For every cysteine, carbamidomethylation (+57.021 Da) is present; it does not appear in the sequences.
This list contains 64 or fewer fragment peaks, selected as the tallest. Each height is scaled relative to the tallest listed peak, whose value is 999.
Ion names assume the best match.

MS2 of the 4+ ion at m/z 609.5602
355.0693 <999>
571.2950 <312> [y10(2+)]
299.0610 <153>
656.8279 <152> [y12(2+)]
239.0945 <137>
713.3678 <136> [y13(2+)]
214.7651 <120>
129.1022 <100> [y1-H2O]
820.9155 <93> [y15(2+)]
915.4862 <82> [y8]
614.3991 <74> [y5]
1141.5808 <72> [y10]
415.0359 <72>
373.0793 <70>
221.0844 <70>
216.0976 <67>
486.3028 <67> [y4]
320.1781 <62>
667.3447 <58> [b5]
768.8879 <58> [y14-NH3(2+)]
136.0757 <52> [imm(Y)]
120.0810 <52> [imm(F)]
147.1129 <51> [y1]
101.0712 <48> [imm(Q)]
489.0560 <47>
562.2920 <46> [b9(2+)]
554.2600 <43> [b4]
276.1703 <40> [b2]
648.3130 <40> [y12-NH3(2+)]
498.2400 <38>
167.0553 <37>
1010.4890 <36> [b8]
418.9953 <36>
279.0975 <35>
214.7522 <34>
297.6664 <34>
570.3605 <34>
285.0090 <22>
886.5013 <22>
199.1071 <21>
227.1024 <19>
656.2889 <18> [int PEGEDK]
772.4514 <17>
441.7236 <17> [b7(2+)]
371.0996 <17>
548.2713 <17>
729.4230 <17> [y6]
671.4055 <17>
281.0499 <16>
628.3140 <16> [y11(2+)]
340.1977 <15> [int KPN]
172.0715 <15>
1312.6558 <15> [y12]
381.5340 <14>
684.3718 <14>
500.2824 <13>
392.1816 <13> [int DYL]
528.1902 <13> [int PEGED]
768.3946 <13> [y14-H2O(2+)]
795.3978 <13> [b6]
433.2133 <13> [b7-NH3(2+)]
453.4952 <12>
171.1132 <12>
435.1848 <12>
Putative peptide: FKDYLQSQIGNPEGEDKPNKK (firm)
Modifications: none | Chemical formula: C107H167N29O36 | Mass error: -0.5 ppm | Bond coverage: 14 of 20 | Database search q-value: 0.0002 | Stretches of unproven order: F1-K2, D3-Y4, P12-E13, G14-E15, P18-K20

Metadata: The sample was obtained from Nautilia sp. PV-1. Recorded for this sample: strain: PV-1; material: cells; genome: NZ_CP026530. Proteins were digested with trypsin. The measurements were made on Q Exactive HF.